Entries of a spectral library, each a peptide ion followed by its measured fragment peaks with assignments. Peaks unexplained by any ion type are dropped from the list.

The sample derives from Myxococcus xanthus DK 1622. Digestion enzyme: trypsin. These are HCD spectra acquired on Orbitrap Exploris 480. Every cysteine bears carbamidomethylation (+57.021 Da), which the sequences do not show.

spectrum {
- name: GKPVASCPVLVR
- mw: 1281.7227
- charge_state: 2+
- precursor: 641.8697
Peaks
266.150	25 b3-NH3
268.166	101 internal-PVA
382.242	31 b4
515.227	44 internal-PVASC
549.311	999 y10++
583.394	162 y5
743.424	123 y6
830.456	275 y7
901.494	635 y8
1000.559	137 y9
1097.616	454 y10
}
Assignment confidence: firm, 99%